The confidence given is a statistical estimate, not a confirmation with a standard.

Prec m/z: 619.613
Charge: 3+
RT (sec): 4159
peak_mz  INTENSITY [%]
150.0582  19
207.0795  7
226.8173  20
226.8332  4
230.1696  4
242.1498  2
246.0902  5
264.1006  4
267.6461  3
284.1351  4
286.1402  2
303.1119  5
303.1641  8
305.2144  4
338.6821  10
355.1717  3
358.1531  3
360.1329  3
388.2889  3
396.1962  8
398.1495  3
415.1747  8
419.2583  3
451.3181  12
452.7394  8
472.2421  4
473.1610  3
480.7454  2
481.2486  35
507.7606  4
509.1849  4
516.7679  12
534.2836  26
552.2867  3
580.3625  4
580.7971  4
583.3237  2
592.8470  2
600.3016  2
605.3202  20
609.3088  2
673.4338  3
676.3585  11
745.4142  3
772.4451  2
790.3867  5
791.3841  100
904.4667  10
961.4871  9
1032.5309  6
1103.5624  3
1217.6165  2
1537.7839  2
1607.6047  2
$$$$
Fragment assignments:
y(1) 150.0582
y(2) 207.0795
internal LGA 242.1498
y(3)-H2O 246.0902
y(3) 264.1006
internal DLG 286.1402
internal GGMG 303.1119
intact tag 305.2144
b(1) 419.2583
y(6) 509.1849
b(2) 534.2836
b(3) 605.3202
b(4) 676.3585
b(5) 791.3841
b(6) 904.4667
b(7) 961.4871
b(8) 1032.5309
b(9) 1103.5624
b(11) 1217.6165
Potential peptides:
#1 [+304.2071]-NDAADLGAAGGMGGMGGM, probability 99%
Mods: a TMTpro tag on the N-terminus
Calculated mass: 1855.8187 Da
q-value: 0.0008
Stretches of unproven order: G13-M15

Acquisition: Peptides were generated by digestion with trypsin. The experiment used Orbitrap Fusion Lumos as its mass spectrometer.